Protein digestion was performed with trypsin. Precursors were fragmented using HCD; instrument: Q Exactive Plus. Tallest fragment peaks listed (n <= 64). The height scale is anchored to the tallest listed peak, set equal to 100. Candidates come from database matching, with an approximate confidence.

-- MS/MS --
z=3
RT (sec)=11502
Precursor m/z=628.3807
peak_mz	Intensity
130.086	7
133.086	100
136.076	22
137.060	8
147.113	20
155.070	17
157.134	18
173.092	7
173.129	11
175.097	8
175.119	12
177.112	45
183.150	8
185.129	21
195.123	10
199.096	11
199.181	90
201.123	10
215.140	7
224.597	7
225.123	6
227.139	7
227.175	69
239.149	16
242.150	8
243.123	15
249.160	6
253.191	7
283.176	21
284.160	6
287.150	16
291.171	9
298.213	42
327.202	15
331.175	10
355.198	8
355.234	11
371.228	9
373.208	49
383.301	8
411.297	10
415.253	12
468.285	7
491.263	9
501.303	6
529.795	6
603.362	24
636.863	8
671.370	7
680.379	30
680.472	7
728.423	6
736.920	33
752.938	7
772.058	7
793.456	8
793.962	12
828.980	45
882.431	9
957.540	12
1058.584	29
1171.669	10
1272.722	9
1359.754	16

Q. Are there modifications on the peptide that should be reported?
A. Modifications to report: none.

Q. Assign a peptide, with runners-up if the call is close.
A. LLALLSTLTQTNLKPEK
Confidence: very high, 99%

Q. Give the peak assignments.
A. 199.18: a2; 227.18: b2; 373.21: y3; 828.98: y15++; 298.21: b3; 736.92: y13++; 680.38: y12++; 1058.58: y9; 185.13: LA internal; 147.11: y1; 157.13: LA-CO internal; 1359.75: y12; 793.96: y14++ isotope; 415.25: LLST internal; 957.54: y8; 173.13: LS-CO internal; 1171.67: y10; 201.12: LS internal; 411.30: b4; 1272.72: y11; 355.20: y3-H2O; 242.15: y4-H2O++; 383.30: a4; 636.86: y11++; 793.46: y14++; 215.14: TL internal; 671.37: y12-H2O++; 130.09: y1-NH3; 468.29: LKPE internal; 501.30: y4; 529.80: y9++

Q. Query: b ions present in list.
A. b2, b3 and b4.

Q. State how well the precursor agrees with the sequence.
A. With a calculated m/z of 628.3786, the error comes to +3.4 ppm.

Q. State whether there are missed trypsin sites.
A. Zero.

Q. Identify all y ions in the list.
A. y1, y3, y4, y8, y9, y10, y11, y12, y13, y14 and y15.